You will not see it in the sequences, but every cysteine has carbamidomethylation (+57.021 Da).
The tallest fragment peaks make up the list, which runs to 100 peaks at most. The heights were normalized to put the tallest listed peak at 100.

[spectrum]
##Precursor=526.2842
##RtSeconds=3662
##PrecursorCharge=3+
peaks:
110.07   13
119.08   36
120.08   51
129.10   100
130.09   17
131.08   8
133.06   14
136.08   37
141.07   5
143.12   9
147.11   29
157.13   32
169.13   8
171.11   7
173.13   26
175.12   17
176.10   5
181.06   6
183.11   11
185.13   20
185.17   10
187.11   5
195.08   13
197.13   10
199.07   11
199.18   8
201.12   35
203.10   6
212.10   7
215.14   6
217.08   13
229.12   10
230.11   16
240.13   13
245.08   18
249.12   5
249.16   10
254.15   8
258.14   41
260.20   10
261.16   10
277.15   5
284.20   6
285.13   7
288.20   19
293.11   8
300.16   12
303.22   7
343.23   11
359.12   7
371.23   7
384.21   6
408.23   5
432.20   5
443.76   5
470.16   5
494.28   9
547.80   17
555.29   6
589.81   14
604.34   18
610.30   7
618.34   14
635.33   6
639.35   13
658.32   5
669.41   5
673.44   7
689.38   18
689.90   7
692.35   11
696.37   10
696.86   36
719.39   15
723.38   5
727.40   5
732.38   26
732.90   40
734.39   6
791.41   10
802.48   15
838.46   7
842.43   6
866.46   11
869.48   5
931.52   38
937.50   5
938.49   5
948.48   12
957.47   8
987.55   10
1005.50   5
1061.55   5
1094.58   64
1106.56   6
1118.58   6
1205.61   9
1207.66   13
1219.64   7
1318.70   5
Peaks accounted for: y1 +R = 175.12, y2 +L = 288.20, y7++ = 443.76, y9++ +YQ(+0.98) = 589.81, y10++ +V = 639.35, y11++ +D = 696.86, y12++ +A = 732.38, b2 +LA = 185.13, b3 +D = 300.16, y5-NH3 = 669.41, y7-NH3 = 869.48, y12-H2O++ = 723.38, a2 = 157.13, immonium Y = 136.08
Shortlist:
1) LADVYQ(+0.98)AELRELR (98%)
Modifications: deamidation on Q6; Elemental formula: C69H113N19O23; Monoisotopic mass: 1575.8257 Da; Matched intensity: 18%; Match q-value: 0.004; Source protein: Glial fibrillary acidic protein (GFAP, P14136); Observed mass: 1575.831 Da; Stretches of unproven order: Y5-Q6, A7-E11

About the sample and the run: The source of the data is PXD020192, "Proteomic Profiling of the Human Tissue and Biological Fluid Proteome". This one is from Homo sapiens. Recorded for this sample: material: medulla oblongata; clinical group: normal. Peptides were produced with trypsin as the protease. Instrument and fragmentation method: Q Exactive HF, HCD.